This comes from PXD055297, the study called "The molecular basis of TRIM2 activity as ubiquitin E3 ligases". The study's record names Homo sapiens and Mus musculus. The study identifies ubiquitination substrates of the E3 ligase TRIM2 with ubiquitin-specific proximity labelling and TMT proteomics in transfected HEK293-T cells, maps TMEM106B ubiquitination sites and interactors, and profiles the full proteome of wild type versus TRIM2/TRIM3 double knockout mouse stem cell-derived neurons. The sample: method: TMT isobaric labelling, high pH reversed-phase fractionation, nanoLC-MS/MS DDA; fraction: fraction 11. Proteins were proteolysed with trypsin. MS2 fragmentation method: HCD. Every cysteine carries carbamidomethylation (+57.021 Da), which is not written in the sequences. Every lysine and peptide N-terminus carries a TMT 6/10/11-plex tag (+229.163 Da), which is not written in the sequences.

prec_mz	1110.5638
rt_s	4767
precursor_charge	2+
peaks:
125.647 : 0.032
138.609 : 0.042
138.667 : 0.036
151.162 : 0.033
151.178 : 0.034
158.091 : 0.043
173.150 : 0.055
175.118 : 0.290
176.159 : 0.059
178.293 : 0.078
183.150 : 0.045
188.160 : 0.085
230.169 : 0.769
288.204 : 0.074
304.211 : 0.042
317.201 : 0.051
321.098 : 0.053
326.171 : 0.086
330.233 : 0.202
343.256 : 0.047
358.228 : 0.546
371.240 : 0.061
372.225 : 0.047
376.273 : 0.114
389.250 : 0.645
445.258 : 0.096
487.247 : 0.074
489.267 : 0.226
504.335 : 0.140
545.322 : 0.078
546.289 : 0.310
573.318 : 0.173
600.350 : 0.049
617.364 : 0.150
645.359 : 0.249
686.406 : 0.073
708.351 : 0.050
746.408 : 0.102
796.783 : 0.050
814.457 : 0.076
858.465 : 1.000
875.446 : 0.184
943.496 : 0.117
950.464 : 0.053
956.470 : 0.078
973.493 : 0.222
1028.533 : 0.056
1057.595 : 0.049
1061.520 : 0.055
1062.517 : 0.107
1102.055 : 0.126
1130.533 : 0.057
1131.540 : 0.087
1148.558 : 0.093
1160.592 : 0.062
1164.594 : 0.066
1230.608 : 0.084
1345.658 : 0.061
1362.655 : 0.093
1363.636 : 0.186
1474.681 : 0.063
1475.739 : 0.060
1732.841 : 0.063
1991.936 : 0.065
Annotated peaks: y(1) +R 175.118 | y(2) +L 288.204 | y(3) +T 389.250 | y(5) +ID 617.364 | y(8) +GSP 858.465 | y(9) +N[Deamidated] 973.493 | y(9)(2+) 487.247 | y(12) +WSV 1345.658 | b(1) +Q 358.228 | b(2) +M 489.267 | b(3) +G 546.289 | b(4) +V 645.359 | b(5) +T 746.408 | b(6) +E 875.446 | b(7) +W 1061.520 | b(8) +S 1148.558 | b(10) +VN[Deamidated] 1362.655 | y(1)-17 158.091 | y(3)-18 371.240 | y(3)-17 372.225 | y(9)-17 956.470 | b(8)-17 1131.540 | b(9)-17 1230.608 | a(1) 330.233 | precursor-17(2+) 1102.055 | internal PID 326.171 | whole tag 230.169
Sequence: QMGVTEWSVN[Deamidated]GSPIDTLR
Certainty: firm, 99%
Formula: C93[13C]4H155N24[15N]O32S
Monoisotopic mass: 2219.1095 Da
Mass error: +1.6 ppm
Bonds covered: 14 of 17
Neutral mass: 2219.113 Da
Order not shown by the fragments: G11-P13, I14-D15